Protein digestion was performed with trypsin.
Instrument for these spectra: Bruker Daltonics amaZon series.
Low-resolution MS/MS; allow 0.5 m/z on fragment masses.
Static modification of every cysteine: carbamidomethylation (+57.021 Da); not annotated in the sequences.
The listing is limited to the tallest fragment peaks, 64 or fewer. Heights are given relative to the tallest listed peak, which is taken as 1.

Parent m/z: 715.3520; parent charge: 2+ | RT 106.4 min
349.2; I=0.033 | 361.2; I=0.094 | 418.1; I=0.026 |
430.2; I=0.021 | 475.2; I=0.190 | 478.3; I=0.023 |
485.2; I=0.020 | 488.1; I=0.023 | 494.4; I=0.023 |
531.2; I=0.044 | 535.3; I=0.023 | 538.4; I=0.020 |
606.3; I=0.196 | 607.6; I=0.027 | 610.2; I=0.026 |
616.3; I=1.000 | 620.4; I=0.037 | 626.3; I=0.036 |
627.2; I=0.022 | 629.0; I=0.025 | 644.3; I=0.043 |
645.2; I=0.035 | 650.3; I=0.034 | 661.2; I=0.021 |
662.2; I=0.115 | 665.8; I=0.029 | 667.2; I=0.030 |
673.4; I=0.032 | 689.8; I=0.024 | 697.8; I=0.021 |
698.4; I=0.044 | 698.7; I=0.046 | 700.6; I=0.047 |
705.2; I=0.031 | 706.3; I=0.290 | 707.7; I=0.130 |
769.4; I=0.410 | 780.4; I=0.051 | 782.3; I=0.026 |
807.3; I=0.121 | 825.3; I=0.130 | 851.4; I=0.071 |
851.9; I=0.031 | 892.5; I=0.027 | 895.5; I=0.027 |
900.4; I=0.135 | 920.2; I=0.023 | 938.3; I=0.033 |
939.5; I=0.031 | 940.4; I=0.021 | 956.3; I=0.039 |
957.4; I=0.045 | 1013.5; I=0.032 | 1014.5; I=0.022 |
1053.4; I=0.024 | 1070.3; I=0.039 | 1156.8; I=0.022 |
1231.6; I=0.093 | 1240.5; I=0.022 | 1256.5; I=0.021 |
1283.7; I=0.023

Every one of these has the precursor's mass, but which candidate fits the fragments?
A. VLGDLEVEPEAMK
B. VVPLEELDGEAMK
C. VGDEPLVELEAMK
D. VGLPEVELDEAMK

Option B: VVPLEELDGEAMK.

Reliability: high, 99%
Annotated peaks: 349.2 y3, 478.3 y4, 535.3 y5, 538.4 b5, 616.3 y11^2, 650.3 y6, 667.2 b6, 706.3 p-H2O^2, 780.4 b7, 892.5 y8, 895.5 b8, 1231.6 y11, 1283.7 b12